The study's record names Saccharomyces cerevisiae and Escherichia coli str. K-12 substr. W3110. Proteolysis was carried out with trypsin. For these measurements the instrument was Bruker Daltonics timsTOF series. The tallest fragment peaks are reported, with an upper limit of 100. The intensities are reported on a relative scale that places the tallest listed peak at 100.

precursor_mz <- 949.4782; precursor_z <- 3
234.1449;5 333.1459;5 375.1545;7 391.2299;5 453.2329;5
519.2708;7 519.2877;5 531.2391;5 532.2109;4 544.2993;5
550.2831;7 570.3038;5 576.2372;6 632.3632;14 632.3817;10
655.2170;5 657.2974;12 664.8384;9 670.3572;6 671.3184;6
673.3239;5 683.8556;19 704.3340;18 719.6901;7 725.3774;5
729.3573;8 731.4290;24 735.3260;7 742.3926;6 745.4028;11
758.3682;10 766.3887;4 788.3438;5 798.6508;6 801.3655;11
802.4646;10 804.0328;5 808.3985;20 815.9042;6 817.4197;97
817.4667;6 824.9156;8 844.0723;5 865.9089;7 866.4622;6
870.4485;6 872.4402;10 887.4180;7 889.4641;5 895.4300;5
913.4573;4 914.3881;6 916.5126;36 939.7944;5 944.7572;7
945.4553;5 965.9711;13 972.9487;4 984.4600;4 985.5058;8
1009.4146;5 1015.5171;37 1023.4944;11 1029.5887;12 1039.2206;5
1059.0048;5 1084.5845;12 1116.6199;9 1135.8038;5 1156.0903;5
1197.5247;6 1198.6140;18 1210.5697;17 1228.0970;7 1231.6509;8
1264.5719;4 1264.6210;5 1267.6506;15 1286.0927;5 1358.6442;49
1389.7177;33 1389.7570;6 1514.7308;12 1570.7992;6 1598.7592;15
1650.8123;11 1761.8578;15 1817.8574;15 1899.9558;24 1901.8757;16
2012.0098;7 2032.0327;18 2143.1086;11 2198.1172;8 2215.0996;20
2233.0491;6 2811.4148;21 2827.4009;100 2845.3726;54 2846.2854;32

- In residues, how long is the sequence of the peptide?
  27 residues.

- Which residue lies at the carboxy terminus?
  Lysine, i.e. K.

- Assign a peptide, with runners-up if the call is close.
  {"KENNFALPAVNC[+57.0215]VGTDSINAVLETAAK": "99%"}

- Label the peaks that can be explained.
  519.2708 y5 | 632.3632 y6 | 671.3184 b12-NH3^2+ | 704.3340 b6 | 729.3573 b13^2+ | 731.4290 y7 | 802.4646 y8 | 808.3985 b15^2+ | 815.9042 y16-H2O^2+ | 817.4197 b7 | 824.9156 y16^2+ | 865.9089 b16^2+ | 916.5126 y9 | 965.9711 b18^2+ | 985.5058 b9 | 1015.5171 y20^2+ | 1029.5887 y10 | 1084.5845 b10 | 1116.6199 y11 | 1156.0903 b22-NH3^2+ | 1198.6140 b11 | 1231.6509 y12 | 1358.6442 b12 | 1389.7177 y14 | 1514.7308 b14 | 1598.7592 b15-NH3 | 1817.8574 b17 | 2012.0098 y20-H2O | 2143.1086 y21 | 2215.0996 b21

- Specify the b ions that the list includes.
  b6, b7, b9, b10, b11, b12, b13, b14, b15, b16, b17, b18 and b21.

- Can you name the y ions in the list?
  y5, y6, y7, y8, y9, y10, y11, y12, y14, y16, y20 and y21.

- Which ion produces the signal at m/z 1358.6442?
  For m/z 1358.6442, the assignment is b12: the first 12 residues (KENNFALPAVNC), charge 1+.

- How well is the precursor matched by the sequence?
  Theory gives m/z 949.4833; the error is then -5.3 ppm.